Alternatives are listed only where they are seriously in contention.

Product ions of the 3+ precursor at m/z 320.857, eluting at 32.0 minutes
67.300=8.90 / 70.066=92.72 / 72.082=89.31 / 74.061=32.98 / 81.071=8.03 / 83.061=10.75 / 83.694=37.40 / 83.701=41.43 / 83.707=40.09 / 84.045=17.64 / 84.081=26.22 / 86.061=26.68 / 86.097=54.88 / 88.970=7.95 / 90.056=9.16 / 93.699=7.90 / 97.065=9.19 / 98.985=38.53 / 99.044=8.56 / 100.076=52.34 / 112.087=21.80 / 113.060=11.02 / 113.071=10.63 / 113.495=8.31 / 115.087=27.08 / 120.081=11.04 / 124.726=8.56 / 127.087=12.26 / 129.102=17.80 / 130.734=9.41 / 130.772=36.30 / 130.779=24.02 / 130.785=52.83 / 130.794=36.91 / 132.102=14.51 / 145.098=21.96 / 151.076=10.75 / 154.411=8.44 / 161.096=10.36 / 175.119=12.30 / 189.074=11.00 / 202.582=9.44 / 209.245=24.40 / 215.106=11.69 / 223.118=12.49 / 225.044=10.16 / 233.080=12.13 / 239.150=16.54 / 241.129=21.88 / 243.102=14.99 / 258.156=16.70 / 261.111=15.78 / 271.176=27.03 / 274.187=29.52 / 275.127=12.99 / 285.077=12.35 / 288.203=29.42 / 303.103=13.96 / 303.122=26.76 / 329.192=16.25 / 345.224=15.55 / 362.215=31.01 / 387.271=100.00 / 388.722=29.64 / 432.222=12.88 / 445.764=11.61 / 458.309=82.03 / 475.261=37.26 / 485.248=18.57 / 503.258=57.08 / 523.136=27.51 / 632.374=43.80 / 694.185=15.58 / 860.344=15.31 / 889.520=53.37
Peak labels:
- y1+ +L, 132.102
- y2+ +R, 288.203
- y3+ +V, 387.271
- y4+ +A, 458.309
- y6+ +SS, 632.374
- y8+ +TR, 889.520
- b3+ +ATR, 329.192
- b5+ +SS, 503.258
- y2-NH3+, 271.176
- b5-H2O+, 485.248
- a2+, 145.098
- a5+, 475.261
- int(TRSS), 432.222
- imm. V, 72.082
- imm. T, 74.061
- imm. L/I, 86.097
- imm. R-NH3, 112.087
Best hit: ATRSSAVRL - secure, 99%
Modified residues: none; Calculated monoisotopic mass: 959.5512 Da; Intensity explained: 38%; Bonds covered: 6 of 8; Taxon: Homo sapiens; Order not fixed by the main ion series: T2-R3

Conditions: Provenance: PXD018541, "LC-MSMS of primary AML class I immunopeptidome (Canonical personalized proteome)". organism=Homo sapiens. Sample details: material: leukemic blasts; clinical group: acute myeloid leukemia; extract: MHC class I peptides. Protease treatment was omitted before the peptides were measured. The mass spectrometer used for acquisition was Q Exactive HF.